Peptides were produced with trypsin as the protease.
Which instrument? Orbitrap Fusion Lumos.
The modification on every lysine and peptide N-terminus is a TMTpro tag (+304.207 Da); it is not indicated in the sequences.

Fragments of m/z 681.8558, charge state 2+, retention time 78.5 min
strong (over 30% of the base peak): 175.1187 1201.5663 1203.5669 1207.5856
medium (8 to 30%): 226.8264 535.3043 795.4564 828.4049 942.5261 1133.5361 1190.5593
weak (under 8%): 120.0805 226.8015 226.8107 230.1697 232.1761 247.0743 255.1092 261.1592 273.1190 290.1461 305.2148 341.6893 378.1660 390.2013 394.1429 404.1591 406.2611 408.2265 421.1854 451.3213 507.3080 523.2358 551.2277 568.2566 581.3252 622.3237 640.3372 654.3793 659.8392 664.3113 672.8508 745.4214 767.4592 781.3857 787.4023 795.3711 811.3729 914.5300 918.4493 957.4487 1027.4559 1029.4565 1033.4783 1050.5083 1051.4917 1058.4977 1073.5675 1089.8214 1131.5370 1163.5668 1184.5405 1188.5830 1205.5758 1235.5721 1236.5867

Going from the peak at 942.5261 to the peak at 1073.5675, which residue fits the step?
Spacing 131.0414 -> methionine (M), residue mass 131.0405.

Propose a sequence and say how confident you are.
TEFLFMDR (99%)

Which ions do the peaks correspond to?
120.0805 Imm-F, 175.1187 y1, 273.1190 y2-NH3, 290.1461 y2, 305.2148 intact tag, 390.2013 EFL internal, 394.1429 FMD internal, 404.1591 y3-NH3, 406.2611 b1, 408.2265 FLF internal, 421.1854 y3, 507.3080 a2, 535.3043 b2, 551.2277 y4-NH3, 568.2566 y4, 654.3793 a3, 664.3113 y5-NH3, 672.8508 precursor-H2O(2+), 767.4592 a4, 795.4564 b4, 811.3729 y6-NH3, 828.4049 y6, 914.5300 a5, 942.5261 b5, 957.4487 y7, 1073.5675 b6, 1188.5830 b7

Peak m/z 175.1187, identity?
The m/z 175.1187 peak is y1, meaning the last residue (R), charge 1+.

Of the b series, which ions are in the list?
b1, b2, b4, b5, b6 and b7.